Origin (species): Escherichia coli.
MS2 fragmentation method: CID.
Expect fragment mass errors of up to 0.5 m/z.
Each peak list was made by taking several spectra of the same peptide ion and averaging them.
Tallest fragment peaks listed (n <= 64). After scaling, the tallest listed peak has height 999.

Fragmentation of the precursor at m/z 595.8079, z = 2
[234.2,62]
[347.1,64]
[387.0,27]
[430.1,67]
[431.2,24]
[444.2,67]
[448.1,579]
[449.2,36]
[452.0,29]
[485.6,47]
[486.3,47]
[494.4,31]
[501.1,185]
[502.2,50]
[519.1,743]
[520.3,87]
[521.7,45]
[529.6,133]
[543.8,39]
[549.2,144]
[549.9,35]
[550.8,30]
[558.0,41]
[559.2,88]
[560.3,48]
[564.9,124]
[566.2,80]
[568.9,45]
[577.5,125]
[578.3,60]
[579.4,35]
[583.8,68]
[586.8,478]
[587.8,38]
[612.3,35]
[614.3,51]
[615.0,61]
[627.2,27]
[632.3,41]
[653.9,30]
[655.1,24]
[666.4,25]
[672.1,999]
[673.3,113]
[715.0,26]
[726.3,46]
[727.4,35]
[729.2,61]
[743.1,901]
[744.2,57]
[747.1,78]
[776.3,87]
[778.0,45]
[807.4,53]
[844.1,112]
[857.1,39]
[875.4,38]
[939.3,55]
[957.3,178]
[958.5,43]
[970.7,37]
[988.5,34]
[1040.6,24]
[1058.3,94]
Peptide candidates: {"AMLQDIATLTGG": "99%"}
Modifications: none; Elemental formula: C50H87N13O18S; Protein: Chaperonin GroEL (groEL, P0A6F5); Location: 287-298; Taxon: Escherichia coli
Peaks accounted for: 347.1: y4, 448.1: y5 +T, 519.1: y6 +A, 632.3: y7 +I, 747.1: y8 +D, 875.4: y9 +Q, 988.5: y10 +L, 444.2: b4, 559.2: b5 +D, 672.1: b6 +I, 743.1: b7 +A, 844.1: b8 +T, 957.3: b9 +L, 1058.3: b10 +T, 430.1: y5-H2O, 501.1: y6-H2O, 614.3: y7-H2O, 729.2: y8-H2O, 726.3: b7-NH3, 939.3: b9-H2O, 586.8: p-H2O(2+), 431.2: y5-H2O 13C, 449.2: y5 13C, 502.2: y6-H2O 13C, 744.2: b7 13C